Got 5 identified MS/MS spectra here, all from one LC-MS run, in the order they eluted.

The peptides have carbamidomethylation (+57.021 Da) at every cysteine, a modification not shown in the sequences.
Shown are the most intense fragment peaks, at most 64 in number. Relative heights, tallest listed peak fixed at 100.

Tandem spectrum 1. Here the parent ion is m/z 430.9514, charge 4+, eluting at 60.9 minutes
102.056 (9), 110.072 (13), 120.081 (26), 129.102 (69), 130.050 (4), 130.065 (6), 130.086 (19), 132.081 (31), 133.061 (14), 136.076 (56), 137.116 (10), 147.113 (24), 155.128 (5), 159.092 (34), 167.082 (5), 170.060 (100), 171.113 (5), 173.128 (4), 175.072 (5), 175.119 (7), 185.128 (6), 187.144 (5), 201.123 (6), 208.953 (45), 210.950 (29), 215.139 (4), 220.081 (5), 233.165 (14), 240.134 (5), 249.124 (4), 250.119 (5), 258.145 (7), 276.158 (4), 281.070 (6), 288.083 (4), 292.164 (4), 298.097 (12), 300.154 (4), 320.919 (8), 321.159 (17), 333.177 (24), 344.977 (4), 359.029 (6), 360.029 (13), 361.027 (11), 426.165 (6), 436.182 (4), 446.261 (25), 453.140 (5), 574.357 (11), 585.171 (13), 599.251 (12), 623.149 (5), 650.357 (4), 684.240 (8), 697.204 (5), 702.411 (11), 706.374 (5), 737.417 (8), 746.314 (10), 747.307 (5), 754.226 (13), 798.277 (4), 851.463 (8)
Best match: WCHDN[Deamidated]GVNYKIGEK
ID confidence: firm, 99%
Bond coverage: 7 of 13
What each peak is: 102.056 -> imm E, 110.072 -> imm H, 129.102 -> y1-H2O, 130.086 -> y1-NH3, 136.076 -> imm Y, 147.113 -> y1, 159.092 -> imm W, 258.145 -> y2-H2O, 276.158 -> y2, 288.083 -> int DN[Deamidated]G, 300.154 -> int IGE, 333.177 -> y3, 446.261 -> y4, 574.357 -> y5, 697.204 -> b5-NH3, 737.417 -> y6, 754.226 -> b6-NH3, 851.463 -> y7

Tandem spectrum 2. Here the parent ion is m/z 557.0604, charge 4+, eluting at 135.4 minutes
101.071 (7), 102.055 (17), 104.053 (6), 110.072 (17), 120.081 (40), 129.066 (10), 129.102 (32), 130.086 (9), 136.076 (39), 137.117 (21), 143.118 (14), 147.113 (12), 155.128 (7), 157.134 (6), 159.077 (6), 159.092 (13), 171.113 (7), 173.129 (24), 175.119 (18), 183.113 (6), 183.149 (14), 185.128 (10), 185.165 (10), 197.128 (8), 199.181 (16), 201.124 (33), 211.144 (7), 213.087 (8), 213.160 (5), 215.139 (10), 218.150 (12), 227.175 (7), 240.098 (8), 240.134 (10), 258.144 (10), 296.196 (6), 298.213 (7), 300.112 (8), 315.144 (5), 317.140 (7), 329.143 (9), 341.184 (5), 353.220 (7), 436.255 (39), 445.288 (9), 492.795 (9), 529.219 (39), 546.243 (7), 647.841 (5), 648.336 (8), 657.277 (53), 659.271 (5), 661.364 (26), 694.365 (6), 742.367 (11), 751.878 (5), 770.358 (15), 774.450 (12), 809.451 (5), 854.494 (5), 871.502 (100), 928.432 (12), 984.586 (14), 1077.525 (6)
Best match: CRPDQLTGLSLLPLSEKAAR
ID confidence: firm, 99%
Bond coverage: 11 of 19
What each peak is: 101.071 -> imm Q, 102.055 -> imm E, 143.118 -> int GL-CO, 159.077 -> int TG, 171.113 -> int GL, 173.129 -> int LS-CO, 175.119 -> y1, 183.113 -> int LS-H2O, 183.149 -> int LP-CO, 197.128 -> int LT-H2O, 199.181 -> int LL-CO, 201.124 -> int LS, 211.144 -> int LP, 213.087 -> int PD, 215.139 -> int LT, 227.175 -> int LL, 240.134 -> int EK-H2O, 258.144 -> int EK, 300.112 -> b2-NH3, 317.140 -> b2, 329.143 -> b5²⁺, 436.255 -> y8²⁺, 445.288 -> y4, 492.795 -> y9²⁺, 529.219 -> b4, 657.277 -> b5, 661.364 -> y6, 742.367 -> a6, 770.358 -> b6, 774.450 -> y7, 871.502 -> y8, 928.432 -> b8, 984.586 -> y9

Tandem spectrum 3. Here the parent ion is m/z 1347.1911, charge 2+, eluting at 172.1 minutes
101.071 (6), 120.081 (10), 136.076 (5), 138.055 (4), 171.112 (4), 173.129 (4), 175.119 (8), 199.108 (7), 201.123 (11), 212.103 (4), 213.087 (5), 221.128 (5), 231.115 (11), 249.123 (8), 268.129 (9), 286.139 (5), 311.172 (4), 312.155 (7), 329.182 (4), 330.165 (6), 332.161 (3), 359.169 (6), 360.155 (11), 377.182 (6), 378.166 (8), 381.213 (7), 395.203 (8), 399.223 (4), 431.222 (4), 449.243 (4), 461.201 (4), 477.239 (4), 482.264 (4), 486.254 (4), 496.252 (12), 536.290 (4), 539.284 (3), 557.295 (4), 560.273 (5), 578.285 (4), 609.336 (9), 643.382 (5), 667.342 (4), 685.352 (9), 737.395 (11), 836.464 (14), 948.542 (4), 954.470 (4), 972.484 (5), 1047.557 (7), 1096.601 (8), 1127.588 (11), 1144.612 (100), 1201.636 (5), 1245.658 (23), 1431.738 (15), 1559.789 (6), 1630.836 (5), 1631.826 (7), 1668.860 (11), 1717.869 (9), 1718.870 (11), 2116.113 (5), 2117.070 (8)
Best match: FTQ[Deamidated]VTPTSLSAQWTPPNVQLTGYR
ID confidence: firm, 99%
Bond coverage: 17 of 23
What each peak is: 101.071 -> imm Q, 120.081 -> imm F, 136.076 -> imm Y, 171.112 -> int TP-CO, 173.129 -> int VT-CO, 175.119 -> y1, 199.108 -> int TP, 201.123 -> int VT, 212.103 -> int PN, 221.128 -> a2, 231.115 -> b2-H2O, 249.123 -> b2, 268.129 -> int PTS-H2O, 286.139 -> int PTS, 311.172 -> int PNV, 312.155 -> int TQ[Deamidated]V-H2O, 330.165 -> int TQ[Deamidated]V, 360.155 -> b3-H2O, 378.166 -> b3, 395.203 -> y3, 399.223 -> int VTPT, 449.243 -> a4, 477.239 -> b4, 486.254 -> int PTSLS, 496.252 -> y4, 557.295 -> int PTSLSA, 560.273 -> b5-H2O, 578.285 -> b5, 609.336 -> y5, 737.395 -> y6, 836.464 -> y7, 1047.557 -> y9, 1127.588 -> y10-NH3, 1144.612 -> y10, 1245.658 -> y11, 1431.738 -> y12, 1559.789 -> y13, 1630.836 -> y14, 1631.826 -> y14 M+1, 1717.869 -> y15, 1718.870 -> y15 M+1

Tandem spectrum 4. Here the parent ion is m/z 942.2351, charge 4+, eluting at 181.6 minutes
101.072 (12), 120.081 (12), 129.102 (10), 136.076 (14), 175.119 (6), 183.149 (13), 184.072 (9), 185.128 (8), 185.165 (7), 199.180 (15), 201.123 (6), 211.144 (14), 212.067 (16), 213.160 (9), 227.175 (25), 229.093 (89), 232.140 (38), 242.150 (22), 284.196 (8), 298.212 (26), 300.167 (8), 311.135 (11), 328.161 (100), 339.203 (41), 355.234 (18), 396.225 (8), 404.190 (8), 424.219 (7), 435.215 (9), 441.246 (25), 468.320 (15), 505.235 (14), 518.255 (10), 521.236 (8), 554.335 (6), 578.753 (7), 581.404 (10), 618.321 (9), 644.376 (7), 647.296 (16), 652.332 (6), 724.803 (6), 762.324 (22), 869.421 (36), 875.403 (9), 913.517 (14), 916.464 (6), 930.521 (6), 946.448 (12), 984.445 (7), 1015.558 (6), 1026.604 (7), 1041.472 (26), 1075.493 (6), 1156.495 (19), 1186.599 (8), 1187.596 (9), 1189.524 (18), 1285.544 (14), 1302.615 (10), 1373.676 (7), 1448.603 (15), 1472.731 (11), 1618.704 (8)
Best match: NNVILQPLQPDTPYKITVIAVYEDGDGGHLTGN[Deamidated]GR
ID confidence: firm, 99%
Bond coverage: 17 of 34
What each peak is: 101.072 -> imm Q, 136.076 -> imm Y, 175.119 -> y1, 183.149 -> int PL-CO, 185.128 -> int IA, 185.165 -> int VI-CO, 199.180 -> int IL-CO, 201.123 -> int TV, 211.144 -> int PL, 212.067 -> b2-NH3, 213.160 -> int VI, 227.175 -> int IL, 229.093 -> b2, 232.140 -> y2, 242.150 -> int LQ, 284.196 -> int VIA, 300.167 -> a3, 311.135 -> b3-NH3, 328.161 -> b3, 339.203 -> int LQP, 355.234 -> int ILQ, 404.190 -> y4, 424.219 -> b4-NH3, 435.215 -> y9²⁺, 441.246 -> b4, 505.235 -> y5, 521.236 -> y11²⁺, 554.335 -> b5, 578.753 -> y12²⁺, 618.321 -> y6, 652.332 -> int PLQPDT, 724.803 -> y14²⁺, 869.421 -> y9, 984.445 -> y10, 1041.472 -> y11, 1156.495 -> y12, 1285.544 -> y13, 1373.676 -> y26²⁺, 1448.603 -> y14, 1618.704 -> y16

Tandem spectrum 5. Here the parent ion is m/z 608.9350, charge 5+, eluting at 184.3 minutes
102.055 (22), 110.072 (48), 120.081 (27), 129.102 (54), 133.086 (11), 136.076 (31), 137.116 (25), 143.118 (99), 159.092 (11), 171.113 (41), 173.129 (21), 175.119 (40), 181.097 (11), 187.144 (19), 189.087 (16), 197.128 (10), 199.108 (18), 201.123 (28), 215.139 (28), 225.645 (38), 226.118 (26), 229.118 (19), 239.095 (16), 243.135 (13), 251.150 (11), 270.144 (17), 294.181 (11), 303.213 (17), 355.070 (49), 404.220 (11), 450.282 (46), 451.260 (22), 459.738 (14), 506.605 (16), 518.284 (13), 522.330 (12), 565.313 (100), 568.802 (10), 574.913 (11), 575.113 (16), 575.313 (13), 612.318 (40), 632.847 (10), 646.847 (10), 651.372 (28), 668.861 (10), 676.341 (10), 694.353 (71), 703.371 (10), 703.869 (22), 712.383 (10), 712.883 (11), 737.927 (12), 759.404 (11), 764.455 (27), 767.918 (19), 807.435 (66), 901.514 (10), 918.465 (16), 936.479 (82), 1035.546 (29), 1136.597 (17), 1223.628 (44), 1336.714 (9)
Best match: GLPPTLLELHLDYNKISTVELEDFKR
ID confidence: good, 90%
Bond coverage: 12 of 25
What each peak is: 102.055 -> imm E, 110.072 -> imm H, 120.081 -> imm F, 136.076 -> imm Y, 143.118 -> a2, 171.113 -> b2, 173.129 -> int IS-CO, 175.119 -> y1, 181.097 -> int PT-H2O, 187.144 -> int TL-CO, 189.087 -> int ST, 197.128 -> int TL-H2O, 199.108 -> int PT, 201.123 -> int IS, 215.139 -> int TL, 225.645 -> y3²⁺, 229.118 -> int LD, 243.135 -> int LE, 251.150 -> int LH, 303.213 -> y2, 404.220 -> y6²⁺, 450.282 -> y3, 459.738 -> y7-H2O²⁺, 522.330 -> int PPTLL, 565.313 -> y4, 568.802 -> y9²⁺, 574.913 -> y24⁵⁺, 575.113 -> y24⁵⁺ M+1, 575.313 -> y24⁵⁺ M+2, 612.318 -> y10²⁺, 651.372 -> int PPTLLE, 668.861 -> y11²⁺, 676.341 -> y5-H2O, 694.353 -> y5, 807.435 -> y6, 918.465 -> y7-H2O, 936.479 -> y7, 1035.546 -> y8, 1136.597 -> y9, 1223.628 -> y10, 1336.714 -> y11

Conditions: This one is from Homo sapiens. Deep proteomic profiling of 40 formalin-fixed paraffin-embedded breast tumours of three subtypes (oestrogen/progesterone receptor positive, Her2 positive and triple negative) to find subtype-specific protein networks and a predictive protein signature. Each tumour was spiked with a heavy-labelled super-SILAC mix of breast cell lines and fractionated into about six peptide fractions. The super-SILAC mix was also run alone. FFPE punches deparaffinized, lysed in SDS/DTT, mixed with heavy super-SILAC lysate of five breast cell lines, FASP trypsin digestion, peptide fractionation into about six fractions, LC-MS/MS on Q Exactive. The sample: material: breast tumour tissue (FFPE) spiked with super-SILAC mix. The protease used was trypsin. The spectra were recorded with HCD fragmentation.